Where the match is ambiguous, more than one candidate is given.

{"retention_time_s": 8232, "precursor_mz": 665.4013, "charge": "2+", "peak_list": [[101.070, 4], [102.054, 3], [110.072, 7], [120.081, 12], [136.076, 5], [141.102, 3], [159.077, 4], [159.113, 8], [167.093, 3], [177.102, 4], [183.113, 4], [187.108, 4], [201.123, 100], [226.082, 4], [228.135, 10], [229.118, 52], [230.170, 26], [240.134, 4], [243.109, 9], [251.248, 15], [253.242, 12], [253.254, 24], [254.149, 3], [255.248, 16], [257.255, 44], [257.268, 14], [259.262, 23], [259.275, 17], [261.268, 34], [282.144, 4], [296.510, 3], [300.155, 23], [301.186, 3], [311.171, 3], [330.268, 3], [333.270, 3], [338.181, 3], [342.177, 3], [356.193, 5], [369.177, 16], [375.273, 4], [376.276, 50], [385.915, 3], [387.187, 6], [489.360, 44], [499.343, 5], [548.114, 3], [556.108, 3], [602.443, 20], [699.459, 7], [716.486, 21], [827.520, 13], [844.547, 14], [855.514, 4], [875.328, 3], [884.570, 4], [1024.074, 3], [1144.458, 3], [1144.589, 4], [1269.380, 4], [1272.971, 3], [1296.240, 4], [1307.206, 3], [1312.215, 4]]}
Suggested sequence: DLASVQNLLK[TMT6plex]
P(correct): 0.99
Formula: C56[13C]4H105N14[15N]O18; Mass error: +1.0 ppm; Share of listed intensity explained: 58%; Bonds covered: 8 of 9; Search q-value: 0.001; Protein: Spectrin alpha (MGAL_10B045158, A0A8B6D810); Organism: Mytilus galloprovincialis; Measured neutral mass: 1328.788 Da; Order taken from the database: D1-L2
Assignments: y1 at 376.28 | y2 at 489.36 | y3 at 602.44 | y4 at 716.49 | y5 at 844.55 | b2 at 229.12 | b3 at 300.16 | b4 at 387.19 | y4-NH3 at 699.46 | y5-NH3 at 827.52 | b3-H2O at 282.14 | b4-H2O at 369.18 | a2 at 201.12 | int AS at 159.08 | int SV-CO at 159.11 | int SV at 187.11 | int VQ at 228.14 | int QN at 243.11 | int VQN at 342.18 | int QNL at 356.19 | imm Q at 101.07 | tag ion at 230.17

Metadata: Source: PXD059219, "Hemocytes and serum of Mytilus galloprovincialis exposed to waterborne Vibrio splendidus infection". The sample analysed here came from Mytilus galloprovincialis. Sample details: run type: fraction series; material: hemocytes; tmt mix: 5 control and 5 Vibrio splendidus infected pools; fraction: high pH fraction 4. The digesting enzyme was trypsin. What were the spectra measured on? LTQ Orbitrap Elite.